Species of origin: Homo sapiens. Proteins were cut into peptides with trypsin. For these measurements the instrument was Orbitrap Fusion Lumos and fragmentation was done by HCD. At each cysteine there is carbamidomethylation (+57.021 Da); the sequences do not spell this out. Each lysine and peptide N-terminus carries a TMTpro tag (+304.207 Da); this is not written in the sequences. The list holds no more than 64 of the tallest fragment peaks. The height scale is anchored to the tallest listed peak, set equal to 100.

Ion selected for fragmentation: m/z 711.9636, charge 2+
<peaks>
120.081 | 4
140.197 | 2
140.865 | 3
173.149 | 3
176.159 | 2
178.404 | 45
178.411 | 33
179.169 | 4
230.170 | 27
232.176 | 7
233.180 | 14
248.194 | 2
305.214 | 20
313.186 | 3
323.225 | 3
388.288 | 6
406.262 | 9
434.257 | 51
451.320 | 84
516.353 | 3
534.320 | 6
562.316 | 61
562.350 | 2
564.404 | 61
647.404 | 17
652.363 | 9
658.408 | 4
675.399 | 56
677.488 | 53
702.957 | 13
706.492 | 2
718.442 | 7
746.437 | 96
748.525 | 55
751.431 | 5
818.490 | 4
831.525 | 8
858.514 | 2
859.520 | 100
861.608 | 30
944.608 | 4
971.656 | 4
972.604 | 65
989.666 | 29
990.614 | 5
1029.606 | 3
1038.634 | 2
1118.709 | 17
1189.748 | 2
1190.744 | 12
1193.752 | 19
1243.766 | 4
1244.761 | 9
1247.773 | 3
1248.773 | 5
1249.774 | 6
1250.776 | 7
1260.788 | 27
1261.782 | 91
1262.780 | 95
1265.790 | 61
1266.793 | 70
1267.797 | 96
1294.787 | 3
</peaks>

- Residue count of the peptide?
  Length: 7 residues.

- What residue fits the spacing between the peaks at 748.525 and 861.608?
  gap=113.083; residue=leucine or isoleucine (L/I); residue mass=113.084

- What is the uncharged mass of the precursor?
  It is 1421.913 Da, since (m/z − 1.00728) × 2 gives that value.

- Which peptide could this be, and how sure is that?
  EQLALLK [fairly confident, 85%]; EQLAILK [doubtful, 10%]
These differ only by I and L, which have the same mass.

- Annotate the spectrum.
  859.52 (b5); 746.44 (b4); 451.32 (y1); 972.60 (b6); 562.32 (b2); 564.40 (y2); 675.40 (b3); 748.53 (y4); 677.49 (y3); 434.26 (b1); 861.61 (y5); 989.67 (y6); 305.21 (tag ion); 647.40 (a3); 702.96 (prec-18(2+)); 406.26 (a1); 831.53 (a5); 718.44 (a4); 534.32 (a2); 944.61 (a6); 313.19 (internal QLA)

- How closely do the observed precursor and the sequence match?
  Computed m/z 711.9624, giving +1.7 ppm error.

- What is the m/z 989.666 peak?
  Identity of m/z 989.666: y6 - the last 6 residues (QLALLK), charge 1+.